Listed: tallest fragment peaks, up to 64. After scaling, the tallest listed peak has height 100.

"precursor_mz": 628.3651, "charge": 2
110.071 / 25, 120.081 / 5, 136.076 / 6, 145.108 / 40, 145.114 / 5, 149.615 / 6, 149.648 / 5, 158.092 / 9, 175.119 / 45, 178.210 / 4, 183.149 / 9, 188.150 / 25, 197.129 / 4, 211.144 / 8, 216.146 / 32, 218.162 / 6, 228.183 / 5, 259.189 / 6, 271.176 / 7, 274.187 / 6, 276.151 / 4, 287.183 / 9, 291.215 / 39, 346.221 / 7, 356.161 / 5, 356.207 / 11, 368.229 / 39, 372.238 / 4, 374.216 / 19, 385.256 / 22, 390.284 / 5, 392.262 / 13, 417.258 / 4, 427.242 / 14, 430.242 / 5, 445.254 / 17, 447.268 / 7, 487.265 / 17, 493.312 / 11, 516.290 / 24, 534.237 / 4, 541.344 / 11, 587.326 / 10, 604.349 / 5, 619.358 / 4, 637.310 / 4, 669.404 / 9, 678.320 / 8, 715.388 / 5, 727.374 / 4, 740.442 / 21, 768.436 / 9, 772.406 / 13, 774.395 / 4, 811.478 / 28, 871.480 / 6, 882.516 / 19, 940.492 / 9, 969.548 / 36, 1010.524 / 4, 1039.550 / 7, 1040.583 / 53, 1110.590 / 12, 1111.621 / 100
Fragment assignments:
mz,ion
175.119,y1 +R
385.256,y3 +PL
541.344,y5 +GV
669.404,y6 +Q
740.442,y7 +A
811.478,y8 +A
882.516,y9 +A
969.548,y10 +S
1040.583,y11 +A
216.146,b1 +[iTRAQ4plex]-A
287.183,b2 +A
374.216,b3 +S
445.254,b4 +A
516.290,b5 +A
587.326,b6 +A
715.388,b7 +Q
772.406,b8 +G
871.480,b9 +V
158.092,y1-NH3
271.176,y2-NH3
368.229,y3-NH3
356.207,b3-H2O
427.242,b4-H2O
188.150,a1
259.189,a2
346.221,a3
417.258,a4
619.358,prec-H2O 2+
183.149,int. PL-CO
197.129,int. VP
211.144,int. PL
145.108,tag ion
Best candidate: [iTRAQ4plex]-AASAAAQGVPLR
Confidence: 99%
PTMs: an iTRAQ 4-plex tag on the N-terminus
Elemental formula: C51[13C]3H94N17[15N]O16
Theoretical neutral mass: 1254.7166 Da
Precursor mass error: -0.8 ppm
Share of listed intensity explained: 62%
Bond coverage: 10 of 11
Protein: Postacrosomal sheath WW domain-binding protein (Wbp2nl, Q9D529)
Location: 132-143
Neutral mass: 1254.716 Da

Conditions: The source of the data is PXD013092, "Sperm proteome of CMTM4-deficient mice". Taxon: Mus musculus. Conditions of this sample: material: sperm; itraq mix: Cmtm4 knockout and wild type. Peptides were produced with trypsin as the protease. The mass spectrometer was Q Exactive.